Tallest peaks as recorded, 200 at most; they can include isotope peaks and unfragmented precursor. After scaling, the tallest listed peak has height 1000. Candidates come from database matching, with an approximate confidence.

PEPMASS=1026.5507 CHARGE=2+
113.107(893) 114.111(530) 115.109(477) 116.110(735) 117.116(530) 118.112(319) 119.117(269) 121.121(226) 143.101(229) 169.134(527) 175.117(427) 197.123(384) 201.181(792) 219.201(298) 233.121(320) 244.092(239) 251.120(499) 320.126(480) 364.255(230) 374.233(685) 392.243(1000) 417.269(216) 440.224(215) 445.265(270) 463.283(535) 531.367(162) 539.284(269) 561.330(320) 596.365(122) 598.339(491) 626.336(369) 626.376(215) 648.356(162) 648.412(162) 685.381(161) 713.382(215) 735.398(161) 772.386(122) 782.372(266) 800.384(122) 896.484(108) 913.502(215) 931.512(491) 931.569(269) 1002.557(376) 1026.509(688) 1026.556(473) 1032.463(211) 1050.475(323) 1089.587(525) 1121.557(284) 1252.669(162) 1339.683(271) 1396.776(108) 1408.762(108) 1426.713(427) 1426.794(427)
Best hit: [+304.2054]-SAYSSYSAPVSSSLSVR
Match probability: 99%
Mods: an iTRAQ 8-plex tag on the N-terminus
Molecular formula: C82[13C]7H142N23[15N]O31
Intensity explained: 55%
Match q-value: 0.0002
Taxon: Rattus norvegicus
Residues whose order the peaks leave open: P9-V10, S13-V16
Marked peaks: b1 = 392.243; tag reporter = 113.107; tag reporter = 116.110; b2 = 463.283; tag reporter = 114.111; tag reporter = 117.116; y11 = 1089.587; a3 = 598.339; y9 = 931.512; tag reporter = 115.109; y1 = 175.117; y14 = 1426.713; y10 = 1002.557; b3 = 626.336; y5 = 561.330; tag reporter = 118.112; b8 = 1121.557; y13 = 1339.683; b2-H2O = 445.265; tag reporter = 119.117; a1 = 364.255; tag reporter = 121.121; b4 = 713.382; y9-H2O = 913.502; y6 = 648.356; y12 = 1252.669; a4 = 685.381; y7 = 735.398

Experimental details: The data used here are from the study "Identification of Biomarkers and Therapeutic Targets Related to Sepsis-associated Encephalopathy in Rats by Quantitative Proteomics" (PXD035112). The sample originates from Rattus norvegicus. Conditions of this sample: strain: Sprague-Dawley; material: whole brain tissue; time: 24 h after surgery; mixed groups: cecal ligation and puncture sepsis and sham surgery. Peptides were produced with trypsin as the protease. Instrument for these spectra: TripleTOF 5600.